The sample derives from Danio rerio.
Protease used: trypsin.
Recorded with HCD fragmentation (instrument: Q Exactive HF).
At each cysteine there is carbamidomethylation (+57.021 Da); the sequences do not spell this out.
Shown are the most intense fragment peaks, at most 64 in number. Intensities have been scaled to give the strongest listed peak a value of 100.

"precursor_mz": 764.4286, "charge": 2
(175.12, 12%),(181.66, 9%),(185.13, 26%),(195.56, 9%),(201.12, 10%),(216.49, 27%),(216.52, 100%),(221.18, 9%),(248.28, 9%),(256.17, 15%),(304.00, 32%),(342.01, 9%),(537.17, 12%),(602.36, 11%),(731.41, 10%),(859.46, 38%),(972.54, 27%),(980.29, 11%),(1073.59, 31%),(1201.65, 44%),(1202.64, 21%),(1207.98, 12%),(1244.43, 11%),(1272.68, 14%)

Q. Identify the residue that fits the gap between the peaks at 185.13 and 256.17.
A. The interval measures 71.04 and matches alanine (A), residue mass 71.04.

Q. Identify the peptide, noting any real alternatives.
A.
- LAAAGATIQELNTVR (99%)

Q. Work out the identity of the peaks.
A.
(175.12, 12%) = y1,(181.66, 9%) = none,(185.13, 26%) = b2,(195.56, 9%) = none,(201.12, 10%) = internal TV,(216.49, 27%) = none,(216.52, 100%) = none,(221.18, 9%) = none,(248.28, 9%) = none,(256.17, 15%) = b3,(304.00, 32%) = none,(342.01, 9%) = none,(537.17, 12%) = none,(602.36, 11%) = y5,(731.41, 10%) = y6,(859.46, 38%) = y7,(972.54, 27%) = y8,(980.29, 11%) = none,(1073.59, 31%) = y9,(1201.65, 44%) = y11,(1202.64, 21%) = none,(1207.98, 12%) = none,(1244.43, 11%) = none,(1272.68, 14%) = y12

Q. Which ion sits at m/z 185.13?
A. The signal at m/z 185.13 corresponds to b2, namely the first 2 residues (LA), charge 1+.

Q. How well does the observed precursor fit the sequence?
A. The error is +0.6 ppm, given a calculated m/z of 764.4281.

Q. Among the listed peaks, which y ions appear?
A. y1, y5, y6, y7, y8, y9, y11 and y12.